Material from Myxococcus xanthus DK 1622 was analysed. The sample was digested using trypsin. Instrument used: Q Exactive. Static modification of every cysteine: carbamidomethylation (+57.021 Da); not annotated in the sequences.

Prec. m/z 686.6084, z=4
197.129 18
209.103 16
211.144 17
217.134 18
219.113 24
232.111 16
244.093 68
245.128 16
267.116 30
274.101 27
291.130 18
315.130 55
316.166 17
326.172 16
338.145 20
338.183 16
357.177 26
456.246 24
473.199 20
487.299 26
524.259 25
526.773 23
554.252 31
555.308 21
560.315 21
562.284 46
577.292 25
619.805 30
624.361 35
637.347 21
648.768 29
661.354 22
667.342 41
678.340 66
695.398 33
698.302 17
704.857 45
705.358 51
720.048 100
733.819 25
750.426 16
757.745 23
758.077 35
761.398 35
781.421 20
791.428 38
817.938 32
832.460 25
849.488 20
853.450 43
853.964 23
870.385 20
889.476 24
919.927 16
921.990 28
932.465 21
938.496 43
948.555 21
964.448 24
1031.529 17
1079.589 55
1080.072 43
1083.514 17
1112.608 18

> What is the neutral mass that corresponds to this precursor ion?
2742.404 Da, from (m/z − 1.00728) × 4.

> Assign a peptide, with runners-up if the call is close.
SADQALPFAHALLGLGEYGHAHAVAAR, 99%

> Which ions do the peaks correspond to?
720.048	y21+++
315.130	int ADQ
705.358	y14++ M+1
704.857	y14++
853.450	y17++
667.342	y13-H2O++
758.077	y22+++ M+1
761.398	y15++
624.361	y6
695.398	y7
817.938	y16++
619.805	y12++
921.990	y18++
274.101	b3
357.177	int GLGE
487.299	y5
832.460	y8
524.259	int PFAHA
889.476	y9
757.745	y22+++
526.773	y10++
637.347	int PFAHAL
473.199	b5
781.421	y23+++
316.166	int PFA

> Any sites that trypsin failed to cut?
No, none.

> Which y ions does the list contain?
y5, y6, y7, y8, y9, y10, y12, y14, y15, y16, y17, y18, y21, y22 and y23.